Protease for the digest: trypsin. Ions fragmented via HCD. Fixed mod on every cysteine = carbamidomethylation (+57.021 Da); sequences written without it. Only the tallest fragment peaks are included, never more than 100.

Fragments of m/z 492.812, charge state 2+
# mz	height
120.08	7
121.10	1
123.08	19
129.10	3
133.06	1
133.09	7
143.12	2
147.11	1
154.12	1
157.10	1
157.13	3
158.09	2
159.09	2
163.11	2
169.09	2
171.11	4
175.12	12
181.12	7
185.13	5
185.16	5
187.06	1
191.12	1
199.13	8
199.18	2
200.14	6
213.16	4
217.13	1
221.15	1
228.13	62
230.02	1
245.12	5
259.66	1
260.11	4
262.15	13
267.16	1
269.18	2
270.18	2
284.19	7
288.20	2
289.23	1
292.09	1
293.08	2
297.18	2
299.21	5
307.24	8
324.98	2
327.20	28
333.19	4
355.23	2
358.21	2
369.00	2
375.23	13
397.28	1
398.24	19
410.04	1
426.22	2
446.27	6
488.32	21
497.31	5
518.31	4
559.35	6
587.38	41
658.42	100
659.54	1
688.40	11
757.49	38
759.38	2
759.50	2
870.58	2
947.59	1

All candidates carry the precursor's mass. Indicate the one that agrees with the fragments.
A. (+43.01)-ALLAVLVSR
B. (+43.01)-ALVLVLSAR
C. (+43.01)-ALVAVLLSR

C fits best. Matched b and y ions per candidate: 5 for A, 8 for B and 12 for C.

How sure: confident, 99%
Ion assignments: 175.12 y(1), 262.15 y(2), 375.23 y(3), 488.32 y(4), 587.38 y(5), 658.42 y(6), 757.49 y(7), 870.58 y(8), 228.13 b(2), 327.20 b(3), 398.24 b(4), 497.31 b(5), 158.09 y(1)-NH3, 245.12 y(2)-NH3, 358.21 y(3)-NH3, 200.14 a(2), 299.21 a(3), 143.12 internal VA-CO, 171.11 internal VA, 185.16 internal LV-CO, 213.16 internal LV, 270.18 internal VAV, 284.19 internal LVA, 397.28 internal AVLL